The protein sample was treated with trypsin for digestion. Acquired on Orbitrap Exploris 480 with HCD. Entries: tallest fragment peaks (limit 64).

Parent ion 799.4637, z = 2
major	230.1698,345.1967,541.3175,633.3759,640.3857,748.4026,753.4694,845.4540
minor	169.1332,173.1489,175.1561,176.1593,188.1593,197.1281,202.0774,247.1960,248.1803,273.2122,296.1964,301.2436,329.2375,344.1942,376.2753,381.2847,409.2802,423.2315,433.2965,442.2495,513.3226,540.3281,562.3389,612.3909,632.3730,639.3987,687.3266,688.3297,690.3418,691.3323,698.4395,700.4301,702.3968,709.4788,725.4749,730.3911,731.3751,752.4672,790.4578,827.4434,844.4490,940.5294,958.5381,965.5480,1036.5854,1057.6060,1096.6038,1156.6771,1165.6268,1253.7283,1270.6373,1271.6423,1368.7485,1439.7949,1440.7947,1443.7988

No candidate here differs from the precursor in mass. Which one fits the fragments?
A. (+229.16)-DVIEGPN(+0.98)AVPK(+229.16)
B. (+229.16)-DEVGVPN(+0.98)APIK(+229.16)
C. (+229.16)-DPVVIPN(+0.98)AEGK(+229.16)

C = (+229.16)-DPVVIPN(+0.98)AEGK(+229.16). For the b and y ions, the match counts are 3 for A, 4 for B and 19 for C.

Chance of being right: 99%
Peak identities: 845.45 is y6; 640.39 is b4; 345.20 is b1; 633.38 is y4; 753.47 is b5; 541.32 is b3; 230.17 is tag ion; 748.40 is y5; 433.30 is y2; 1253.73 is y10; 612.39 is a4; 965.55 is b7; 513.32 is a3; 958.54 is y7; 296.20 is internal PVV; 827.44 is y6-18; 1057.61 is y8; 562.34 is y3; 725.47 is a5; 197.13 is internal PV; 423.23 is y6^2; 442.25 is b2; 376.28 is y1; 790.46 is parent-18^2; 409.28 is internal PVVI; 169.13 is internal PV-28; 731.38 is y5-17; 1156.68 is y9; 1165.63 is b9; 1036.59 is b8; 730.39 is y5-18; 940.53 is y7-18